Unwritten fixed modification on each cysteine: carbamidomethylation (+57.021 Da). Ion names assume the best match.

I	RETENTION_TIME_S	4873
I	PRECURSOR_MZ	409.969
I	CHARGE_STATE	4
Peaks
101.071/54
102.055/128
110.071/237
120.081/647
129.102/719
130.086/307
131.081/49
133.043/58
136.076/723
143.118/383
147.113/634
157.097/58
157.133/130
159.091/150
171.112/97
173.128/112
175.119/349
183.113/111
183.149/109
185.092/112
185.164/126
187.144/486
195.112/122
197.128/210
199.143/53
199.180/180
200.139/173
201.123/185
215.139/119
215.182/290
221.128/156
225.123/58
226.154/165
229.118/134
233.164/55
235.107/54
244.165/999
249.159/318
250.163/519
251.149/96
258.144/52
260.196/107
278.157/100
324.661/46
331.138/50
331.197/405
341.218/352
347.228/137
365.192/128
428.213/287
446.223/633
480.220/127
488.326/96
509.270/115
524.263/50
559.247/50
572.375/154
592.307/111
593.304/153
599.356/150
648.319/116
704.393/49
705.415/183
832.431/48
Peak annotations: 147.113 -> y1 +K, 244.165 -> y2 +P, 331.197 -> y3 +S, 446.223 -> y4 +D, 365.192 -> b3 +NLH, 480.220 -> b4 +D, 593.304 -> b5 +I, 129.102 -> y1-H2O, 130.086 -> y1-NH3, 226.154 -> y2-H2O, 157.097 -> y3-H2O++, 428.213 -> y4-H2O, 200.139 -> a2, 102.055 -> imm. E, 110.071 -> imm. H
First choice: NLHDIKIDELDSPK (confidence 0.99)
Share of listed intensity explained: 39% | Observed mass: 1635.847 Da | Stretches of unproven order: N1-H3, K6-L10

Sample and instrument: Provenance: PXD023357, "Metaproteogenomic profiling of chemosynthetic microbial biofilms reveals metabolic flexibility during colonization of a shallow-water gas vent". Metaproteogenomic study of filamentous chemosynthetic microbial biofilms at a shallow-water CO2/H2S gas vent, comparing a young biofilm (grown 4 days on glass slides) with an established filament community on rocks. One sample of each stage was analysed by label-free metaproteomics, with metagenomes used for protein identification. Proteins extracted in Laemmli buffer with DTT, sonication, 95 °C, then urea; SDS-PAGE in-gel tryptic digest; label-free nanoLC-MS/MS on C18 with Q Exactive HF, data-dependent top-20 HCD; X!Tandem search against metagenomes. Protease for the digest: trypsin.